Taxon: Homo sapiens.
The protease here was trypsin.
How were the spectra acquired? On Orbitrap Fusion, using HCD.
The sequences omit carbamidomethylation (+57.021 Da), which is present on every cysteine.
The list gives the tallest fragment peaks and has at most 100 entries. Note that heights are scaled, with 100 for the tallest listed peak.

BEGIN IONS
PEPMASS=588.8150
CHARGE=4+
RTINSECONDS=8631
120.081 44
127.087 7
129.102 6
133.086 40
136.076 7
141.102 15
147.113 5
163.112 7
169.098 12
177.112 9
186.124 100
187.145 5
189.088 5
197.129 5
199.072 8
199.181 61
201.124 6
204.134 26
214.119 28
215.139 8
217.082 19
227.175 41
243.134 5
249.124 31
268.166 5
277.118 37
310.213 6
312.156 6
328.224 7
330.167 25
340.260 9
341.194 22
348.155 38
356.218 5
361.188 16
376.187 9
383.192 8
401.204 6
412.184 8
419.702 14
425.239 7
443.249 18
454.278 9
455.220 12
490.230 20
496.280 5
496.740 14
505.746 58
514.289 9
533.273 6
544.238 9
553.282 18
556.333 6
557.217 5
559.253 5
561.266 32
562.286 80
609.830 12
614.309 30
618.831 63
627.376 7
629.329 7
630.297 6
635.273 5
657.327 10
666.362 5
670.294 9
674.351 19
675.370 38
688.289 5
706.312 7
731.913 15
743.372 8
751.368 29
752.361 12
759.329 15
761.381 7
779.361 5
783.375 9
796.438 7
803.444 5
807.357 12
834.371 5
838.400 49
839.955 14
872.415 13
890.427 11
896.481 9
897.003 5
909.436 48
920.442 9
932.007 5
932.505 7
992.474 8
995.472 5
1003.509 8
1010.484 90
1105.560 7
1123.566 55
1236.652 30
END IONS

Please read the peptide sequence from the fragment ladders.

Precursor m/z = 588.8150, charge = 4+, neutral mass = 2351.231 Da.

Reading the y ions from the C-terminus, with water plus a proton (19.018) as the start:
y1 147.113: +128.095 = K
y2 204.134: +57.021 = G
y3 341.194: +137.060 = H
y4 454.278: +113.084 = L/I
y5 614.309: +160.031 = C(+57.02)
y6 751.368: +137.059 = H
y7 838.400: +87.032 = S
y8 909.436: +71.036 = A
y9 1010.484: +101.048 = T
y10 1123.566: +113.082 = L/I
y11 1236.652: +113.086 = L/I
Last y ion to MH+: 1115.59 = an unassigned stretch

b ladder as read from the N-terminus, with a proton (1.007) as the base:
b2 214.119: +213.112 = possibly G + R, or N + V
b3 361.188: +147.069 = F
b4 490.230: +129.042 = E
b5 561.266: +71.036 = A
b6 674.351: +113.085 = L/I
b7 761.381: +87.030 = S
b8 890.427: +129.046 = E
b9 1003.509: +113.082 = L/I

Given the precursor mass, the b ion at 1003.509 and the y ion at 1236.652 break bonds that are 113.08 apart: L/I

Partial sequence: (213.112 Da)FEALSELLLLTASHCLHGK. Any L could be I.

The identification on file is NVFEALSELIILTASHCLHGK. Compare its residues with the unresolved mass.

The gap of 213.112 is NV, calculated 213.111.
Calculated mass 2351.231 Da; observed 2351.231 Da.

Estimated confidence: almost certain
Identified fragments: 147.11 = y1 | 204.13 = y2 | 341.19 = y3 | 454.28 = y4 | 614.31 = y5 | 751.37 = y6 | 376.19 = y6^2 | 838.40 = y7 | 419.70 = y7^2 | 909.44 = y8 | 455.22 = y8^2 | 1010.48 = y9 | 505.75 = y9^2 | 1123.57 = y10 | 562.29 = y10^2 | 1236.65 = y11 | 618.83 = y11^2 | 675.37 = y12^2 | 731.91 = y13^2 | 796.44 = y14^2 | 839.96 = y15^2 | 932.01 = y17^2 | 214.12 = b2 | 361.19 = b3 | 490.23 = b4 | 561.27 = b5 | 674.35 = b6 | 761.38 = b7 | 890.43 = b8 | 1003.51 = b9 | 129.10 = y1-H2O | 992.47 = y9-H2O | 496.74 = y9-H2O^2 | 1105.56 = y10-H2O | 553.28 = y10-H2O^2 | 609.83 = y11-H2O^2 | 666.36 = y12-H2O^2 | 544.24 = b5-NH3 | 657.33 = b6-NH3 | 743.37 = b7-H2O | 872.42 = b8-H2O | 186.12 = a2 | 533.27 = a5 | 187.15 = internal LT-CO | 189.09 = internal SE-CO | 197.13 = internal LT-H2O | 199.07 = internal SE-H2O | 199.18 = internal LI-CO | 201.12 = internal LS | 215.14 = internal LT | 217.08 = internal SE | 227.18 = internal LI | 243.13 = internal EL | 249.12 = internal FE-CO | 277.12 = internal FE | 310.21 = internal ILT-H2O | 312.16 = internal LSE-H2O | 328.22 = internal ILT | 330.17 = internal LSE | 340.26 = internal LII | 348.16 = internal FEA | 356.22 = internal ELI | 401.20 = internal EALS | 443.25 = internal LSEL | 120.08 = immonium F | 932.51 = y17^2+i